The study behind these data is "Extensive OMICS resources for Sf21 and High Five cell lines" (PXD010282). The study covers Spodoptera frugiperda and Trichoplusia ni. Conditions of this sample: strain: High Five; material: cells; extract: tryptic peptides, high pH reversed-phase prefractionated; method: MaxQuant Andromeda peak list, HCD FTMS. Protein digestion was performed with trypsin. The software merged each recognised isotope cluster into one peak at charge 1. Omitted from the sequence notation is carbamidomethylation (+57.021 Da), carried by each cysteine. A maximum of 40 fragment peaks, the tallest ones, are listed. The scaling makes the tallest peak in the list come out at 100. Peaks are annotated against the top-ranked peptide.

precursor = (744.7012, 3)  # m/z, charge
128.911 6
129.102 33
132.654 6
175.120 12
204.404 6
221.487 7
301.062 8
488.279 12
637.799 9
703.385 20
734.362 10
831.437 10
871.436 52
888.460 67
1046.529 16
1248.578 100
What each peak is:
m/z 175.120: y1
m/z 488.279: y4
m/z 703.385: y6
m/z 831.437: y7
m/z 888.460: y8
m/z 1046.529: y10
m/z 1248.578: y12
m/z 871.436: b7
Candidate: KAELYEHLSDSAGQSQLAER
Probability: 0.90
Modifications: none | Chemical formula: C94H150N28O35 | Monoisotopic mass: 2231.0818 Da | Precursor error: -0.0 ppm | Matched intensity: 78% | Cleavages seen: 8 of 19 | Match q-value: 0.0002 | Protein's organism: Trichoplusia ni | Precursor neutral mass: 2231.082 Da